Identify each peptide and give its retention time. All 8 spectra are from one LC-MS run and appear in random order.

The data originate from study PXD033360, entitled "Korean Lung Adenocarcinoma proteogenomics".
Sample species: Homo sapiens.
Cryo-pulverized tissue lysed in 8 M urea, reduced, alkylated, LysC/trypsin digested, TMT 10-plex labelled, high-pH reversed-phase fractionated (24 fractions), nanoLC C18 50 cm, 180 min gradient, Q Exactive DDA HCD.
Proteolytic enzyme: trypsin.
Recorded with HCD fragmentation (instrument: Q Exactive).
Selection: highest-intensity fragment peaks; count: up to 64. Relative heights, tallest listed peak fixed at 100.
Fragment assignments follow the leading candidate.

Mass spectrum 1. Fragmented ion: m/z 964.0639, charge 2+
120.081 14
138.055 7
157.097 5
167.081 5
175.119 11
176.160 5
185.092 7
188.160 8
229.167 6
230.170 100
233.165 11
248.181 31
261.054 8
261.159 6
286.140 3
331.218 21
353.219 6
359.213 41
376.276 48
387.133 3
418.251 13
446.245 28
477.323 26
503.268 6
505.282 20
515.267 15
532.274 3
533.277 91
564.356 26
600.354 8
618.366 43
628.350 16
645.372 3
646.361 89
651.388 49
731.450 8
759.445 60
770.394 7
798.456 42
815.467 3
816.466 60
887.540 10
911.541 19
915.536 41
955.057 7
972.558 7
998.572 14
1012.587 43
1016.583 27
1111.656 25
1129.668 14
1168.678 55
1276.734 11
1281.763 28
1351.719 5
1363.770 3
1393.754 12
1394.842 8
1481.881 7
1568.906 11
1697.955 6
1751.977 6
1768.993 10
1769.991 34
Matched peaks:
120.081 imm F
157.097 int GV
230.170 intact tag
233.165 int LF-CO
261.159 int LF
331.218 a1
359.213 b1
376.276 y1
418.251 a2
446.245 b2
477.323 y2
505.282 a3
515.267 b3-H2O
533.277 b3
564.356 y3
618.366 a4
628.350 b4-H2O
646.361 b4
651.388 y4
731.450 a5
759.445 b5
798.456 y5
816.466 b6
887.540 a7
911.541 y6
915.536 b7
955.057 prec-H2O^2+
998.572 b8-H2O
1012.587 y7
1016.583 b8
1111.656 y8
1129.668 b9
1168.678 y9
1276.734 b10
1281.763 y10
1363.770 b11
1394.842 y11
1481.881 y12
1568.906 y13
Likeliest peptide: (+229.16)-ESSIIGVTLFSSTK(+229.16) 99%
Recorded at 166.5 min

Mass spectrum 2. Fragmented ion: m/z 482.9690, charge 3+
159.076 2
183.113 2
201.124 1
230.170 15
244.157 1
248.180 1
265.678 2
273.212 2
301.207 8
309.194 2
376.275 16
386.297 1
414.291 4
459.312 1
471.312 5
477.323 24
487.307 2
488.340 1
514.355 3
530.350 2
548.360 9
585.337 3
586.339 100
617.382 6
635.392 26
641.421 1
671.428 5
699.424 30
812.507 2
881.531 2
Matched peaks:
159.076 int SA
183.113 int IS-H2O
201.124 int IS
230.170 intact tag
265.678 y3-H2O^2+
273.212 a1
301.207 b1
309.194 y4-H2O^2+
376.275 y1
386.297 a2
414.291 b2
459.312 y2-H2O
471.312 b3
477.323 y2
530.350 y3-H2O
548.360 y3
586.339 b4
617.382 y4-H2O
635.392 y4
671.428 a5
699.424 b5
812.507 b6
881.531 b7-H2O
Likeliest peptide: (+229.16)-ALGDLISATK(+229.16) 99%
Recorded at 156.8 min

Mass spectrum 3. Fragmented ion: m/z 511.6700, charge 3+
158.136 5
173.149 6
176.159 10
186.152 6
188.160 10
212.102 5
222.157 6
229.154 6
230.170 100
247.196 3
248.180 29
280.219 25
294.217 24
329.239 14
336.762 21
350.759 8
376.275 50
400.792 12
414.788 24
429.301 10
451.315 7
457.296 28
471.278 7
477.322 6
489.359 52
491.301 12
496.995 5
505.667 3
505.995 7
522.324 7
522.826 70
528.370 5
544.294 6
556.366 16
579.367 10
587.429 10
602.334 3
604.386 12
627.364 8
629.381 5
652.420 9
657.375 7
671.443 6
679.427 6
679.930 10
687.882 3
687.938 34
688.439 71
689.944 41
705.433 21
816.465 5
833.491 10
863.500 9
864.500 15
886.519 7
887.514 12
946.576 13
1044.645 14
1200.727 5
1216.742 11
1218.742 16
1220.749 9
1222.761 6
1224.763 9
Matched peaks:
230.170 intact tag
294.217 b1^2+
350.759 b2^2+
376.275 y1
414.788 b3^2+
489.359 y2
505.667 prec-H2O^3+
505.995 prec-NH3^3+
522.826 b5^2+
579.367 b6^2+
587.429 b1
604.386 y3
705.433 y4
816.465 y5-NH3
833.491 y5
946.576 y6
1044.645 b5
Likeliest peptide: (+229.16)-K(+229.16)LQTDIK(+229.16) 99%
Recorded at 107.2 min

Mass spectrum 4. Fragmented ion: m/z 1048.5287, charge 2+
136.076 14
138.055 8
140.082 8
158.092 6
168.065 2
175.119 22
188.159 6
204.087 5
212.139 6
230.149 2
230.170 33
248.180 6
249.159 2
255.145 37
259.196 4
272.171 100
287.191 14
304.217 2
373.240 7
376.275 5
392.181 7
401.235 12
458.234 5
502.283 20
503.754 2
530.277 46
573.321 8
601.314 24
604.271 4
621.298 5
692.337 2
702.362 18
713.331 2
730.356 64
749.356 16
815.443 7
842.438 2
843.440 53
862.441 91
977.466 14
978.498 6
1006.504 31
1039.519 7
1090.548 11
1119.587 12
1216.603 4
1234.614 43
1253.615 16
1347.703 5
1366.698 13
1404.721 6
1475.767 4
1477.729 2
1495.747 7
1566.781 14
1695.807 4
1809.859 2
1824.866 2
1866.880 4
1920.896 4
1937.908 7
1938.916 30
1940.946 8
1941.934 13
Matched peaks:
136.076 imm Y
158.092 y1-NH3
175.119 y1
230.170 intact tag
255.145 y2-NH3
259.196 a1
272.171 y2
287.191 b1
373.240 a2
392.181 int YID
401.235 b2
458.234 y4
502.283 a3
530.277 b3
573.321 a4
601.314 b4
604.271 y5-NH3
621.298 y5
692.337 y6
702.362 a5
713.331 b5-NH3
730.356 b5
749.356 y7
815.443 a6
843.440 b6
862.441 y8
977.466 y9
1006.504 b7
1039.519 prec-H2O^2+
1090.548 y10
1119.587 b8
1216.603 b9-H2O
1234.614 b9
1253.615 y11
1347.703 b10
1366.698 y12
1404.721 b11
1475.767 b12
1477.729 y13-H2O
1495.747 y13
1566.781 y14
1695.807 y15
1809.859 y16
Likeliest peptide: (+229.16)-GNEAELYIDIGAYGEPR 99%
Recorded at 160.8 min

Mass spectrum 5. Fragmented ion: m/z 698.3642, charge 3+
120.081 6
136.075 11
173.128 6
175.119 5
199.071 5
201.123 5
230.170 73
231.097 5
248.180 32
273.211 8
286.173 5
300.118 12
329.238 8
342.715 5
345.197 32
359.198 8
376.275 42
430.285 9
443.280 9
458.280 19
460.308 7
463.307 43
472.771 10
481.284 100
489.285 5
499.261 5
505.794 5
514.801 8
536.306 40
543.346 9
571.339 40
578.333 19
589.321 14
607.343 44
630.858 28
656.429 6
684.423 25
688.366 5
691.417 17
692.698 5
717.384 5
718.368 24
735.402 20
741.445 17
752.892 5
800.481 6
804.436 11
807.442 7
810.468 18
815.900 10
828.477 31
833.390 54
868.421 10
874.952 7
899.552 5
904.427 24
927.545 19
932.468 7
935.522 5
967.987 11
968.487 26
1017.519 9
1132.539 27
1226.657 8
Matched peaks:
230.170 intact tag
345.197 b1
376.275 y1
430.285 a2
458.280 b2
463.307 y2
472.771 y6-NH3^2+
481.284 y6^2+
499.261 int IDNR
578.333 y3
589.321 b3
630.858 y9^2+
688.366 y10^2+
691.417 y4
692.698 prec-NH3^3+
718.368 b4
752.892 y11^2+
815.900 b12^2+
833.390 b5
874.952 y13^2+
904.427 b6
1017.519 b7
1132.539 b8
Likeliest peptide: (+229.16)-DIMEDAIDNRLDSK(+229.16) 90%
Recorded at 147.0 min

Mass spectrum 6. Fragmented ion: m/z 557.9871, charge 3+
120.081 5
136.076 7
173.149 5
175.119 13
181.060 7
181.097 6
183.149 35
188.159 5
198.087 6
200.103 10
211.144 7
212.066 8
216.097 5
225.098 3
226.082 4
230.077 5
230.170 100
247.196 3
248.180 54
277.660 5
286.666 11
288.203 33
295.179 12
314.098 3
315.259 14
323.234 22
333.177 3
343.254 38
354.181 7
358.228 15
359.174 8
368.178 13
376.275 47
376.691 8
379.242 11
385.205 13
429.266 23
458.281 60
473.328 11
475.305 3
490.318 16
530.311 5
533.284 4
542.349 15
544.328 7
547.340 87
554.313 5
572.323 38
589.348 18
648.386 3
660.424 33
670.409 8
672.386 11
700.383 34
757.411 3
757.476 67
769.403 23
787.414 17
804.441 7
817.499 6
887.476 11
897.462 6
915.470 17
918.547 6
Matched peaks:
183.149 int PL-CO
198.087 int QS-H2O
211.144 int PL
216.097 int QS
230.077 int DN
230.170 intact tag
315.259 a1
343.254 b1
376.275 y1
379.242 y5^2+
458.281 b2
490.318 y2
530.311 y3-NH3
544.328 a3
547.340 y3
554.313 b3-H2O
572.323 b3
660.424 y4
672.386 a4
700.383 b4
757.476 y5
769.403 b5-H2O
787.414 b5
887.476 a6
897.462 b6-H2O
915.470 b6
Likeliest peptide: (+229.16)-IDNQSQPLGNK(+229.16) 99%
Recorded at 114.3 min

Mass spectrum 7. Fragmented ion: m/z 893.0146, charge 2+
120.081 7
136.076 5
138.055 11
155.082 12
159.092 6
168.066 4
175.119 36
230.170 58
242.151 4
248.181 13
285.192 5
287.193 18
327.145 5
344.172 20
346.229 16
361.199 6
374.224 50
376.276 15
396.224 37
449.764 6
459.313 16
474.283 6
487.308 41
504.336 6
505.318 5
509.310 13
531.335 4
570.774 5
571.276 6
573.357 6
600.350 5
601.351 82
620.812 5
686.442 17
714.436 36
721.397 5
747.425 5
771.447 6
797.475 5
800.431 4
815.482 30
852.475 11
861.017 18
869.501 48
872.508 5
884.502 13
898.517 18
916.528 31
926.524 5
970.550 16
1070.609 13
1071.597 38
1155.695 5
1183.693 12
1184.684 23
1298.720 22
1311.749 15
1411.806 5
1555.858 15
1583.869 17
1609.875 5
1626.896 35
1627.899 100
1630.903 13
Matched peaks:
155.082 int PG
159.092 imm W
175.119 y1
230.170 intact tag
242.151 int LQ
287.193 b1
344.172 y2-NH3
346.229 a2
361.199 y2
374.224 b2
396.224 int PGLQ
459.313 a3
474.283 y3
487.308 b3
509.310 int PGLQI
573.357 a4
601.351 b4
686.442 a5
714.436 b5
797.475 b6-H2O
815.482 b6
852.475 y7-NH3
869.501 y7
884.502 prec-NH3^2+
898.517 b7-H2O
916.528 b7
970.550 y8
1070.609 b9
1071.597 y9
1155.695 a10
1183.693 b10
1184.684 y10
1298.720 y11
1311.749 b11
1411.806 y12
Likeliest peptide: (+229.16)-GSLNITTPGLQIWR 99%
Recorded at 164.1 min

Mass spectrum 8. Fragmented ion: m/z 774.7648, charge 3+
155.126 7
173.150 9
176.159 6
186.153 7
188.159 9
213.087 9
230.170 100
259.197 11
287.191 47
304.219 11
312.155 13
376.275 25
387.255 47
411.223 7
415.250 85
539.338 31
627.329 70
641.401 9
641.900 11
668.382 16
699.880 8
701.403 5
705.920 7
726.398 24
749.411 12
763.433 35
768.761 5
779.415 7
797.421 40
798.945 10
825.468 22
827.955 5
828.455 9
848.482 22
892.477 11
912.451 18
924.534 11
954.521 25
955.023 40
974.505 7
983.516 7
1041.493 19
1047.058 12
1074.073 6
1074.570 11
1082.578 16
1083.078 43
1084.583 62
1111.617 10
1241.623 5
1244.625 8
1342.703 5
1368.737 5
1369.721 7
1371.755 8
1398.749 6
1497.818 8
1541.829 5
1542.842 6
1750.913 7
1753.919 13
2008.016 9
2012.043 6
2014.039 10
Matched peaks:
213.087 int PD
230.170 intact tag
259.197 a1
287.191 b1
312.155 int PDV
376.275 y1
387.255 a2
411.223 int PDVV
415.250 b2
539.338 y2
627.329 b4
641.401 b8^2+
641.900 b8^2+ isotope
668.382 y3
699.880 y7^2+
701.403 int VK(+229.16)ED
705.920 b9^2+
726.398 b5
749.411 y8^2+
763.433 b10^2+
768.761 prec-H2O^3+
779.415 y4-H2O
797.421 y4
798.945 y9^2+
825.468 b6
827.955 b11^2+
828.455 b11^2+ isotope
848.482 y10^2+
892.477 b12^2+
912.451 y5
924.534 b7
954.521 y12^2+
955.023 y12^2+ isotope
1041.493 y6
1398.749 y7
1497.818 y8
Likeliest peptide: (+229.16)-GQPDVVVK(+229.16)EDEEYK(+229.16) 99%
Recorded at 121.3 min